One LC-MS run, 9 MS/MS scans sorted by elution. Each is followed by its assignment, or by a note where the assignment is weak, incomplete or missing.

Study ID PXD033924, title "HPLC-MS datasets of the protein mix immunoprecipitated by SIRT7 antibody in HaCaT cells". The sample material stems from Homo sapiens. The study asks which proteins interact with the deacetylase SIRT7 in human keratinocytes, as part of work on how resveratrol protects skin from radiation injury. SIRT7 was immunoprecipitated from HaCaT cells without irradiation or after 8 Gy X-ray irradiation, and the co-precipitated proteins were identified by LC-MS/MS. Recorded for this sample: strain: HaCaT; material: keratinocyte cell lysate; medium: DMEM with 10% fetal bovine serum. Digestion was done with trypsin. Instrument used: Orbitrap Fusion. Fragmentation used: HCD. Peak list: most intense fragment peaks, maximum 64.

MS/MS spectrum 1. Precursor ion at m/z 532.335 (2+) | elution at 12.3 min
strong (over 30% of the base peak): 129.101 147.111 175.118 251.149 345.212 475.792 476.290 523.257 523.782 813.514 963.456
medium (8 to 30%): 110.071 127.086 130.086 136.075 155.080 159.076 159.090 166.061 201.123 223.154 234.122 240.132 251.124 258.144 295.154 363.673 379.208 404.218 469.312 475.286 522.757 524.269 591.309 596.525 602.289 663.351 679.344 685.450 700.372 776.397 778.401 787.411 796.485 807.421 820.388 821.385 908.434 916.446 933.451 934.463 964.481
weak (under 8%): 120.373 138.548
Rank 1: LHQLKVPTK
Posterior probability: 98%
Theoretical neutral mass: 1062.6550 Da; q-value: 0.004; Taxon: Homo sapiens; Observed mass: 1062.655 Da
Assigned peaks:
- imm. H, 110.071
- y1-H2O+, 129.101
- y1-NH3+, 130.086
- y1+, 147.111
- a2+, 223.154
- b2+, 251.149
- y3+, 345.212
- b3+, 379.208
- int. QLKV, 469.312
- y8++, 475.792
- y6+, 685.450
- y7-NH3+, 796.485
- y7+, 813.514

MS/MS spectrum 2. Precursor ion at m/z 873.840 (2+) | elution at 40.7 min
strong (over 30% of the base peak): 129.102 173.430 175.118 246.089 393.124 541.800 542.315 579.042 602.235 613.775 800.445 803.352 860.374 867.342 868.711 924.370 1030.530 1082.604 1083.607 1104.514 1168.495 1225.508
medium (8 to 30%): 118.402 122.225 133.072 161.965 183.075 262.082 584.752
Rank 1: M[Oxidation]GGMEGPFGGGM[Oxidation]ENMGR
Posterior probability: 30%
Also possible: MGGM[Oxidation]EGPFGGGM[Oxidation]ENMGR (25%); M[Oxidation]GGMEGPFGGGMENM[Oxidation]GR (15%); MGGM[Oxidation]EGPFGGGMENM[Oxidation]GR (15%)
Positional isomers that this scan does not fully resolve.
Taxon: Homo sapiens; Observed mass: 1745.665 Da
Assigned peaks (best match):
- y1+, 175.118
- int. GGM, 246.089
- b3+, 262.082
- b4+, 393.124
- y11++, 584.752
- y8+, 867.342
- y9+, 924.370
- y11+, 1168.495
- y12+, 1225.508

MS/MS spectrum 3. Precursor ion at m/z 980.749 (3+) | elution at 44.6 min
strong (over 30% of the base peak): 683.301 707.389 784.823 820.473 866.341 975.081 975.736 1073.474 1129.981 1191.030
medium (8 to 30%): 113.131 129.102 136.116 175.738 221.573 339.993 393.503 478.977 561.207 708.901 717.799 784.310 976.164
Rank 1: C[+71.0371]RDDSFFGETSHNYHKFDSEYER
Posterior probability: 60%
Observed mass: 2939.225 Da
Assigned peaks:
- b4+, 561.207
- y5+, 683.301
- b13++, 784.310
- prec-NH3+++, 975.081
- y8+, 1073.474

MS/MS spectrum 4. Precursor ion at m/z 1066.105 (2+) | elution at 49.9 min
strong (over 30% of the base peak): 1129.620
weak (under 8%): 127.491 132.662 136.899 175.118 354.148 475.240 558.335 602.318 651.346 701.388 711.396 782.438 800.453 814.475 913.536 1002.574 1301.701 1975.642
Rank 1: ILC[+71.0371]LFRPQSGRVLSAMIR
Posterior probability: 60%
Observed mass: 2130.195 Da
Assigned peaks:
- y1+, 175.118
- b6-NH3+, 800.453
- y9+, 1002.574
- b9+, 1129.620

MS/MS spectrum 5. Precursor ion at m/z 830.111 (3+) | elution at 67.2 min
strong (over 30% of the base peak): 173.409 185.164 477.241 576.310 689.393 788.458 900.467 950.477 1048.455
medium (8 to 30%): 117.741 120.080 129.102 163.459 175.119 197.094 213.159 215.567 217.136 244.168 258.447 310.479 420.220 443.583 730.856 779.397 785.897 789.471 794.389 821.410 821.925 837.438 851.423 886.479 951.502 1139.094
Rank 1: VLEDSDLKKSDIDEIVLVGGSTR
Posterior probability: 90%
Theoretical neutral mass: 2487.3068 Da; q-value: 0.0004; Taxon: Homo sapiens; Observed mass: 2487.311 Da
Assigned peaks:
- y1+, 175.119
- a2+, 185.164
- b2+, 213.159
- y4+, 420.220
- y5+, 477.241
- y6+, 576.310
- y7+, 689.393
- y8+, 788.458
- b14++, 794.389
- b8+, 900.467

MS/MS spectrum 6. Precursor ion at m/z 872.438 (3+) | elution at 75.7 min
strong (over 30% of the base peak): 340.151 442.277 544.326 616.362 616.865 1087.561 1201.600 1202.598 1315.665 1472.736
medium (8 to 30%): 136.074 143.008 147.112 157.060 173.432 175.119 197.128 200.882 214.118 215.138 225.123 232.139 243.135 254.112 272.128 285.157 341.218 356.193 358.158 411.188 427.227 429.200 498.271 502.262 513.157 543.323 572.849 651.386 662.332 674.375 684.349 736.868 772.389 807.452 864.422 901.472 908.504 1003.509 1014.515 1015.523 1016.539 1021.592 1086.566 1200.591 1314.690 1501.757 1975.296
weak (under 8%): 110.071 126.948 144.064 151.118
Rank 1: AAAAAAAATM[Oxidation]ALAAPSSPTPESPTMLTK
Posterior probability: 90%
Theoretical neutral mass: 2614.2982 Da; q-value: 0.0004; Taxon: Homo sapiens; Observed mass: 2614.292 Da
Assigned peaks:
- y1+, 147.112
- b3+, 214.118
- b4+, 285.157
- b5+, 356.193
- int. PESP, 411.188
- b6+, 427.227
- b7+, 498.271
- y9++, 502.262
- y14++, 736.868
- y15++, 772.389
- y9+, 1003.509
- y10-H2O+, 1086.566
- y10-H2O+ iso1, 1087.561
- y11+, 1201.600
- y11+ iso1, 1202.598
- y14+, 1472.736

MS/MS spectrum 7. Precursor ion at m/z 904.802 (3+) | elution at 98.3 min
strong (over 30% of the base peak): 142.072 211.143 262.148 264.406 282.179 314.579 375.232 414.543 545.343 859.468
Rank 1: ETPLKPIPVEALC[+71.0371]DFEGEQGLISR
Posterior probability: 60%
Observed mass: 2711.384 Da
Assigned peaks:
- int. PL, 211.143
- y2+, 262.148
- y3+, 375.232
- y5+, 545.343
- y8+, 859.468

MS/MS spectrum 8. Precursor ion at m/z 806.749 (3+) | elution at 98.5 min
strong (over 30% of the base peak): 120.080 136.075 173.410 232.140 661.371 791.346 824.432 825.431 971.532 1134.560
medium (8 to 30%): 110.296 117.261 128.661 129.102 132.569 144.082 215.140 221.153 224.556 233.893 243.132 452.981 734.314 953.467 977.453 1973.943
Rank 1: ELSGTIKEILGTAQSVGC[+71.0371]NVDGR
Posterior probability: 90%
Taxon: Homo sapiens; Observed mass: 2417.225 Da
Assigned peaks:
- a2+, 215.140
- y2+, 232.140
- b2+, 243.132
- y6+, 734.314
- y7+, 791.346
- b9+, 971.532
- y9+, 977.453

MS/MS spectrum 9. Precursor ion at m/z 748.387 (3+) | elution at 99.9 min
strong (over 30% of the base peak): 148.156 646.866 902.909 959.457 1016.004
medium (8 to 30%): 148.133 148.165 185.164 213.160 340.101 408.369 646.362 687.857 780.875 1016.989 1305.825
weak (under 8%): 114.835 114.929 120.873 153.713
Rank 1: LVILDEADAMTQDAQNALRR
Posterior probability: 90%
Theoretical neutral mass: 2242.1376 Da; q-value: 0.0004; Taxon: Homo sapiens; Observed mass: 2242.139 Da
Assigned peaks:
- a2+, 185.164
- b2+, 213.160
- y12++, 687.857
- y14++, 780.875
- y16++, 902.909
- y17++, 959.457
- y18++, 1016.004